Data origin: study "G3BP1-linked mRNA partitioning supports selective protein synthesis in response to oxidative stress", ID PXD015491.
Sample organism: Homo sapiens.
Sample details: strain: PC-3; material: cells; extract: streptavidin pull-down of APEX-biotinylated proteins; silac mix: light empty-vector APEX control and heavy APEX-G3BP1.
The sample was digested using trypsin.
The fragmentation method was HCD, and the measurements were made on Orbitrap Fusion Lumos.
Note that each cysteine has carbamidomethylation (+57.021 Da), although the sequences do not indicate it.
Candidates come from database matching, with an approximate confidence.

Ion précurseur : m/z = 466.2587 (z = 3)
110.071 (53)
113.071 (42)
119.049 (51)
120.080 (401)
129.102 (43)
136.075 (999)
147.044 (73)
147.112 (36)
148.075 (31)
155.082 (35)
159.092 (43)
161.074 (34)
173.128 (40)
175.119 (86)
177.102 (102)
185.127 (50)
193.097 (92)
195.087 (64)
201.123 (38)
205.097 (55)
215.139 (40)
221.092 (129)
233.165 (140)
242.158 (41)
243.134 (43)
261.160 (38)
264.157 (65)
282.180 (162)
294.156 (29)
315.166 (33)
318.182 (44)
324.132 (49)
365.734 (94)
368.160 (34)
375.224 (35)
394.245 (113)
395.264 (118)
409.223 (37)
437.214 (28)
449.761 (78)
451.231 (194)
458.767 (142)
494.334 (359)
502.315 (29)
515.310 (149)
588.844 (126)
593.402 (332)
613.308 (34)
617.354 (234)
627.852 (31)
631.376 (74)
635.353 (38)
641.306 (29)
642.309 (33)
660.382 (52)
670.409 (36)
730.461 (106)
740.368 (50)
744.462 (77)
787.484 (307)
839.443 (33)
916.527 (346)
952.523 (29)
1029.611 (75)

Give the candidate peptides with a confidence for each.
YGFIEGHVVIPR[Label:13C(6)15N(4)], probability 0.99

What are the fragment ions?
136.075 -> Y immonium, 120.080 -> F immonium, 494.334 -> y4, 916.527 -> y8, 593.402 -> y5, 787.484 -> y7, 617.354 -> y11 2+, 282.180 -> y2, 515.310 -> y9 2+, 458.767 -> y8 2+, 233.165 -> FI-CO internal, 221.092 -> b2, 588.844 -> y10 2+, 395.264 -> y3, 394.245 -> y7 2+, 730.461 -> y6, 177.102 -> GF-CO internal, 365.734 -> y6 2+, 193.097 -> a2, 449.761 -> y8-H2O 2+, 1029.611 -> y9, 195.087 -> GH internal, 205.097 -> GF internal, 110.071 -> H immonium, 185.127 -> y1, 324.132 -> EGH internal, 318.182 -> GFI internal, 243.134 -> IE internal, 215.139 -> IE-CO internal, 261.160 -> FI internal, 368.160 -> b3, 294.156 -> GHV internal, 437.214 -> IEGH internal